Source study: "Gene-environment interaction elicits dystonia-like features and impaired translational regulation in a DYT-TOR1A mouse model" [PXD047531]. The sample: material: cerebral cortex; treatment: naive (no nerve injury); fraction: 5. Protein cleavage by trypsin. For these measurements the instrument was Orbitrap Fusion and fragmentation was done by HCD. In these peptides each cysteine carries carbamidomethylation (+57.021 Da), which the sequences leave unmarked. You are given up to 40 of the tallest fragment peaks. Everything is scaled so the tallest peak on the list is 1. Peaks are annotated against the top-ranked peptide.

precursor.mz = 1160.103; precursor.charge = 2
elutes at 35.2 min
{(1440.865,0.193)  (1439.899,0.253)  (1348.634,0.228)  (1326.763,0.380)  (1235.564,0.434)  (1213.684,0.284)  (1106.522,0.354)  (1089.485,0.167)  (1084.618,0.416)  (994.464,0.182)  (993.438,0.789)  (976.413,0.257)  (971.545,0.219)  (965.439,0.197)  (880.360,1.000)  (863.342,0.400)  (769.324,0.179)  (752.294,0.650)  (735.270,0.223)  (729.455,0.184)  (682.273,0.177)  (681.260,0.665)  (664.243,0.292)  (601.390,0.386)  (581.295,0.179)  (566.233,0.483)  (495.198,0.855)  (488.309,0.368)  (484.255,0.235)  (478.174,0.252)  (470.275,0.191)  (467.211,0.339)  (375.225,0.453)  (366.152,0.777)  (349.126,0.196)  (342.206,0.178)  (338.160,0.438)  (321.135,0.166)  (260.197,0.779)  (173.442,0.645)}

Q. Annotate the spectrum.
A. 260.197 is y2+; 338.160 is a4+; 349.126 is b4-NH3+; 366.152 is b4+; 375.225 is y3+; 478.174 is b5-NH3+; 484.255 is internal-LNQQ; 488.309 is y4+; 495.198 is b5+; 566.233 is b6+; 601.390 is y5+; 681.260 is b7+; 729.455 is y6+; 735.270 is b8-NH3+; 752.294 is b8+; 880.360 is b9+; 965.439 is a10+; 971.545 is y8+; 976.413 is b10-NH3+; 993.438 is b10+; 1089.485 is b11-NH3+; 1106.522 is b11+; 1213.684 is y10+; 1235.564 is b12+; 1326.763 is y11+; 1348.634 is b13+

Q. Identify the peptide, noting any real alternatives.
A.
* NGGHEADAQILELNQQLLDLK | 0.99

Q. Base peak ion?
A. m/z 880.360 corresponds to b9+, i.e. the first 9 residues (NGGHEADAQ), charge 1+.

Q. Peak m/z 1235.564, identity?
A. The signal at m/z 1235.564 is annotated b12+: the first 12 residues (NGGHEADAQILE), charge 1+.